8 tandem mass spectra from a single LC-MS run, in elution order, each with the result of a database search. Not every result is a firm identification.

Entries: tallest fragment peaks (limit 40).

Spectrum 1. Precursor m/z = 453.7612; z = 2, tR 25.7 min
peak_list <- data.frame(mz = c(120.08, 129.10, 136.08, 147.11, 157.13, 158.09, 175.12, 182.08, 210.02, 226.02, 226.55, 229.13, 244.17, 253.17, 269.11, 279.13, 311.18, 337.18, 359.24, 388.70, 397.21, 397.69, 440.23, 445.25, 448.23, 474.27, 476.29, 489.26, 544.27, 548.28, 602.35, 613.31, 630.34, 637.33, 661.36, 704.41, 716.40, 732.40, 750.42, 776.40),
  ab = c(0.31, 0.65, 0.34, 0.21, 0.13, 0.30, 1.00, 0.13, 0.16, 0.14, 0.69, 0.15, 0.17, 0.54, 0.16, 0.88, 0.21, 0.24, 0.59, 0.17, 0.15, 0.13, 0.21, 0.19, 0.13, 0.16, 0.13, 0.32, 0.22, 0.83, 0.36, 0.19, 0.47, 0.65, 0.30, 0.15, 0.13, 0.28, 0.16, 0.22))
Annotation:
136.08  Imm-Y
158.09  y1-NH3
175.12  y1
229.13  y2-NH3
253.17  b2-NH3
359.24  y3
388.70  y6-NH3^2
445.25  p-NH3^2
474.27  y4
548.28  b4
637.33  y5
661.36  b5
704.41  a6
732.40  b6
776.40  y6-NH3
Match: LRYDIAR [0.70]; alternatively IRYDIAR [0.25]
Leucine and isoleucine cannot be told apart here.

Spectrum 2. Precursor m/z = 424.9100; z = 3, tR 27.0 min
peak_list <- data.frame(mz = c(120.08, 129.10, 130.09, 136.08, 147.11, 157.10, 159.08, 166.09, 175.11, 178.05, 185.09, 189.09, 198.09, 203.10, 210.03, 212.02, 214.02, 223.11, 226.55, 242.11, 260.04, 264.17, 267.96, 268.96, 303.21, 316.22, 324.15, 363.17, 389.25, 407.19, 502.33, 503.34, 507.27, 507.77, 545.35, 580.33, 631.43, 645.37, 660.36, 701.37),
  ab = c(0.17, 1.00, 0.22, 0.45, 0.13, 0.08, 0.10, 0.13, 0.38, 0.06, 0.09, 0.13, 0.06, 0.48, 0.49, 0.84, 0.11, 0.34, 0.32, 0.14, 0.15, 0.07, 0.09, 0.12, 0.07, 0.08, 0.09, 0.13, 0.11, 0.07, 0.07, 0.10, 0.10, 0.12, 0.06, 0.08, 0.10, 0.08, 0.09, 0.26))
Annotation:
264.17  y4-H2O^2
303.21  y2
507.27  y8-H2O^2
507.77  y8-H2O^2 isotope
545.35  y4
580.33  y9^2
660.36  y5
Match: LKEELDELKR [0.90]
Formula: C55H97N15O19
Precursor error: -0.3 ppm

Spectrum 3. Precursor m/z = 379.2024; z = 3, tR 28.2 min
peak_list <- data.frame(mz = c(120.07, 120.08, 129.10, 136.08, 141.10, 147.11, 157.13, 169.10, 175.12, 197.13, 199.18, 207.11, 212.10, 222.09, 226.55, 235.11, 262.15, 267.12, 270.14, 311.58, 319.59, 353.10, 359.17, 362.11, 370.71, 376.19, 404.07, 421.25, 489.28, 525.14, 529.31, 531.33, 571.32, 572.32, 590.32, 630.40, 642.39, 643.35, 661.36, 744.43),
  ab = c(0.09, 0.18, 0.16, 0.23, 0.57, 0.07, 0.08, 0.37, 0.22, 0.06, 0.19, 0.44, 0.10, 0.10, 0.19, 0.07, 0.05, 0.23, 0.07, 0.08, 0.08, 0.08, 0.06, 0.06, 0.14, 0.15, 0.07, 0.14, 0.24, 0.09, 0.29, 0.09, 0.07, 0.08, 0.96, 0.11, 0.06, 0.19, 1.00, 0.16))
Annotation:
136.08  Imm-Y
175.12  y1
267.12  a2
421.25  y7^2
531.33  y4
630.40  y5
744.43  y6
Match: MYPNVEVKR [0.99]
Formula: C50H82N14O14S
Precursor error: -0.2 ppm

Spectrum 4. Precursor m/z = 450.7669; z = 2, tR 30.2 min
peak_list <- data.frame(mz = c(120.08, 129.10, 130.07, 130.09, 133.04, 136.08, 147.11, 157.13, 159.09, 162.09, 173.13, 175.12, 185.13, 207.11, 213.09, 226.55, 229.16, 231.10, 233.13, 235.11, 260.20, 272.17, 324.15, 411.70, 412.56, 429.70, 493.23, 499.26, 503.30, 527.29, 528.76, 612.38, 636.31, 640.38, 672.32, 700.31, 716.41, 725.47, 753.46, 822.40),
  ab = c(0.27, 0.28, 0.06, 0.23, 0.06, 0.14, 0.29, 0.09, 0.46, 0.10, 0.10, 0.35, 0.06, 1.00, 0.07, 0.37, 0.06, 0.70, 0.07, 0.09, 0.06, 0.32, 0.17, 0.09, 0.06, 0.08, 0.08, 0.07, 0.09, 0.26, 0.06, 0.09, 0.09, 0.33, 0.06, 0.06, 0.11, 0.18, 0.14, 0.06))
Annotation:
157.13  a2
175.12  y1
185.13  b2
503.30  y4
612.38  b6
716.41  y6
Match: LANVTINR [0.90]
Formula: C38H69N13O12
Precursor error: +0.4 ppm

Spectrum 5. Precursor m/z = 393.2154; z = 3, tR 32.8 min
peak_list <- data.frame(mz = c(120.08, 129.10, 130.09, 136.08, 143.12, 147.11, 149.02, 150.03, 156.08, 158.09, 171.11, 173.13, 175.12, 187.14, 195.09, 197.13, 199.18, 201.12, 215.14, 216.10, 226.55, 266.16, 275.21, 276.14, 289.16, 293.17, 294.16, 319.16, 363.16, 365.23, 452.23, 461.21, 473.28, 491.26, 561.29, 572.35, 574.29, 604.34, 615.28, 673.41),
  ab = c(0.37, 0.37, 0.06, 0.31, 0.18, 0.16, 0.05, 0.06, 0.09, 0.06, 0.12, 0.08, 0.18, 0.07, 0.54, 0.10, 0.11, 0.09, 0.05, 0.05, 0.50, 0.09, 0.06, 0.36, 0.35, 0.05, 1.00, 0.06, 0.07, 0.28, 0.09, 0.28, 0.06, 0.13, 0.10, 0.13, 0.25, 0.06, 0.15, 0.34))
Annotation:
120.08  Imm-F
158.09  y1-NH3
175.12  y1
289.16  y2
363.16  internal SQF
461.21  y4
491.26  b4
574.29  y5
604.34  b5
Match: KSQFILGDNR [0.99]
Formula: C51H84N16O16
Precursor error: -0.6 ppm

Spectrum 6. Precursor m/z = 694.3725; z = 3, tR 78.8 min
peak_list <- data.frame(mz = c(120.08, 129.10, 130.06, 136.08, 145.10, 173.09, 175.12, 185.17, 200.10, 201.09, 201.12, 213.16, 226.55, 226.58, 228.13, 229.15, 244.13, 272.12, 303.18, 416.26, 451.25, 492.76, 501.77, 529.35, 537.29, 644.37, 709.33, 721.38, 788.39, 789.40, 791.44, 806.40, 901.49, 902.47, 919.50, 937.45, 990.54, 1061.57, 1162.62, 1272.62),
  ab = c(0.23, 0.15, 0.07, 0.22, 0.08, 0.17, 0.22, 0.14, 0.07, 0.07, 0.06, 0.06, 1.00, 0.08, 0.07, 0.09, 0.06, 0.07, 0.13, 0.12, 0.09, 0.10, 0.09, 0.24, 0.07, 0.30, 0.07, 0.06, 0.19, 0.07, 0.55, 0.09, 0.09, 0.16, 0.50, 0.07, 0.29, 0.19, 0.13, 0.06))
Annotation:
120.08  Imm-F
136.08  Imm-Y
173.09  a2
175.12  y1
200.10  internal AQ
201.09  b2
201.12  internal SI
244.13  internal TAA
303.18  y2
416.26  y3
501.77  b9-H2O^2
529.35  y4
537.29  b10-H2O^2
644.37  y5
788.39  b7-H2O
791.44  y6
806.40  b7
901.49  b8-H2O
919.50  b8
990.54  y8
1061.57  y9
1162.62  b11
Match: EALKNYSITAAQFDLLQR [0.99]
Formula: C93H149N25O29
Precursor error: +0.2 ppm

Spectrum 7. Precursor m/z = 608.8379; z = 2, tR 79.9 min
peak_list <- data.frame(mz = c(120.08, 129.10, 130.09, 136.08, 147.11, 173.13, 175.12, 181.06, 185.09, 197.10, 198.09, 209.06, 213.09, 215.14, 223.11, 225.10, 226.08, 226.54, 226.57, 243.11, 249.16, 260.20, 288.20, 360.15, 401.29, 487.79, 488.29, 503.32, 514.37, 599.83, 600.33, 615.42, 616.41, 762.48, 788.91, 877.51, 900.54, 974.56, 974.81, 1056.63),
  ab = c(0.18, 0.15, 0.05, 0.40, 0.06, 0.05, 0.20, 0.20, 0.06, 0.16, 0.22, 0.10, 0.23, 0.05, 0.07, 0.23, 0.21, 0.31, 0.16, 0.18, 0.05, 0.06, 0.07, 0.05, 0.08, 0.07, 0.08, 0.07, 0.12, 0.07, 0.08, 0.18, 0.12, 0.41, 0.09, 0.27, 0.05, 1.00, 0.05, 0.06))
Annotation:
120.08  Imm-F
175.12  y1
185.09  internal PD-CO
213.09  internal PD
215.14  internal TL
225.10  b2-H2O
226.08  b2-NH3
243.11  b2
288.20  y2
360.15  internal PDF
401.29  y3
487.79  y8^2
488.29  y8^2 isotope
514.37  y4
599.83  p-H2O^2
600.33  p-H2O^2 isotope
615.42  y5
762.48  y6
877.51  y7
974.56  y8
Match: QNPDFTLLIR [0.99]
Formula: C55H89N15O16
Precursor error: +0.1 ppm

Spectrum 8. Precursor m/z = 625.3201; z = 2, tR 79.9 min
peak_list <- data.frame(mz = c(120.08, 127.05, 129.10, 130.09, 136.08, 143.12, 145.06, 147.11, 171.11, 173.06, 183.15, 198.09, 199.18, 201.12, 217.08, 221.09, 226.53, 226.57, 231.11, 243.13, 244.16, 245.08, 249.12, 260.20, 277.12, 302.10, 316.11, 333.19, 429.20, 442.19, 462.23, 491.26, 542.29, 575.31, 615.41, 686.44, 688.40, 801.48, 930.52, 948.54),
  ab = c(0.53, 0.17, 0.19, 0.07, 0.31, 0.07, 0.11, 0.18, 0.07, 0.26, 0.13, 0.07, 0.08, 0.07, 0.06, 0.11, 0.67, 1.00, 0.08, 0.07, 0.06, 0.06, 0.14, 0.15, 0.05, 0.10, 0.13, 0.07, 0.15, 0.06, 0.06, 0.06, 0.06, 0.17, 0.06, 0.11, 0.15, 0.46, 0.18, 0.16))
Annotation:
120.08  Imm-F
129.10  y1-H2O
130.09  y1-NH3
145.06  a2
147.11  y1
173.06  b2
260.20  y2
302.10  b3
316.11  internal DAE
429.20  internal DAEL
615.41  y5
686.44  y6
801.48  y7
930.52  y8-H2O
948.54  y8
Match: GDEFDAELILK [0.99]
Formula: C56H88N12O20
Precursor error: +1.5 ppm

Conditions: The biological material was derived from Fervidobacterium changbaicum. The digest was prepared with trypsin. The experiment used Orbitrap Exploris 480 as its mass spectrometer.